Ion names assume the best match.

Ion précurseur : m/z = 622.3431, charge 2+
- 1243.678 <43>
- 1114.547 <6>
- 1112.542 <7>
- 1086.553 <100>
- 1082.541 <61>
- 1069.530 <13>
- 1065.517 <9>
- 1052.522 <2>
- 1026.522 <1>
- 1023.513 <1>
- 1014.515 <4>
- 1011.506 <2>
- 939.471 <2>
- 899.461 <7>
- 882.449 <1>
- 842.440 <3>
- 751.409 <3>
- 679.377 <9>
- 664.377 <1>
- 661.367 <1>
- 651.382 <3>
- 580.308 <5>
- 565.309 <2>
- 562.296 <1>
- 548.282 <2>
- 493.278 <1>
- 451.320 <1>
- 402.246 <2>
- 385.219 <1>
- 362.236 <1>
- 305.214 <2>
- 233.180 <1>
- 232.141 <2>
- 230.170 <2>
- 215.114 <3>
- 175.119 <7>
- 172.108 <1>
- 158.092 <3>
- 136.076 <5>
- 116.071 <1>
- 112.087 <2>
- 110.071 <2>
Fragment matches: 175.119 y1 | 232.141 y2 | 402.246 y4 | 565.309 y5 | 664.377 y6 | 751.409 y7 | 882.449 y8 | 362.236 b1 | 493.278 b2 | 580.308 b3 | 679.377 b4 | 842.440 b5 | 899.461 b6 | 158.092 y1-17 | 215.114 y2-17 | 385.219 y4-17 | 548.282 y5-17 | 562.296 b3-18 | 661.367 b4-18 | 651.382 a4 | 1243.678 precursor | 112.087 immonium R-17 | 136.076 immonium Y | 305.214 intact tag
Candidate: (+304.21)-GMSVYGLGR
Confidence: 99%
Next best: none in contention
Modifications: a TMTpro tag on the N-terminus | Formula: C48[13C]7H91N13[15N]2O15S | Calculated mass: 1242.6715 Da | Mass error: +0.1 ppm | Backbone bonds with an ion: 8 of 8 | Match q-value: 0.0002

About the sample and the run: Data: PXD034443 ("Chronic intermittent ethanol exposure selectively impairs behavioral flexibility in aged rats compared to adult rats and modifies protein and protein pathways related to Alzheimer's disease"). Sample source (organism): Rattus norvegicus. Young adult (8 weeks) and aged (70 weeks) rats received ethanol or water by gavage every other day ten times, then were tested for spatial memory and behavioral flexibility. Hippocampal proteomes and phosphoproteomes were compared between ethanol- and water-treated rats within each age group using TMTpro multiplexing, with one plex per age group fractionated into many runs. Hippocampus homogenized in 8 M urea/HEPES by sonication, reduced with TCEP, alkylated with iodoacetamide, trypsin digested; TMTpro labelled, fractionated, phosphopeptides enriched for phospho runs; analysed on Q Exactive HF. Experimental condition: material: hippocampus; time: aged (70 weeks old at start); tmt mix: ethanol gavage and water gavage rats; fraction: 10. Proteins were subjected to digestion with trypsin. The instrument in this experiment was Q Exactive HF.